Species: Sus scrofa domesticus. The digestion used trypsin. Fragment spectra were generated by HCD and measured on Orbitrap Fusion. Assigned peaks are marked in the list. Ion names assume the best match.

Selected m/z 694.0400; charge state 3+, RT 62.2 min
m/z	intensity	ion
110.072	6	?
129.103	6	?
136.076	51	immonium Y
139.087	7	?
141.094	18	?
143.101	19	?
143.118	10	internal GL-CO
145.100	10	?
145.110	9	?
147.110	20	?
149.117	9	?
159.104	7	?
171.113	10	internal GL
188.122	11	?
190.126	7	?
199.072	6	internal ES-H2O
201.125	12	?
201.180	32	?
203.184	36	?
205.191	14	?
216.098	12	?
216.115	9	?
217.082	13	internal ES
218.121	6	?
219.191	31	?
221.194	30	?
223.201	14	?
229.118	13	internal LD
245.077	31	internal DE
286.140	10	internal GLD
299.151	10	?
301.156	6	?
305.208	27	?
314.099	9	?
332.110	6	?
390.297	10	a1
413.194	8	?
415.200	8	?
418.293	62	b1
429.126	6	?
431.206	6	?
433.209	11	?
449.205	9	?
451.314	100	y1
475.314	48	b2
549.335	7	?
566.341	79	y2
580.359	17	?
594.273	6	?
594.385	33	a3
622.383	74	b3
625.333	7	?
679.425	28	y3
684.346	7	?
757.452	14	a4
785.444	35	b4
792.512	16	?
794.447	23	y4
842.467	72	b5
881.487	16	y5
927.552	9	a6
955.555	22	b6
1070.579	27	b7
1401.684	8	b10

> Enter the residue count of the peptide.
It has 13 residues.

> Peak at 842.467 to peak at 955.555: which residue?
The gap comes to 113.088. The residue that fits is leucine or isoleucine (L/I), residue mass 113.084.

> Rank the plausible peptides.
(+304.21)-LGFYGLDESDLDK(+304.21)
Probability: 99%

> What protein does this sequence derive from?
2-oxoglutarate dehydrogenase complex component E1 (A0A480NRN0), residues 172 to 184 (shared; other genes: 1).

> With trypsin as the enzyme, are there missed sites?
It has none.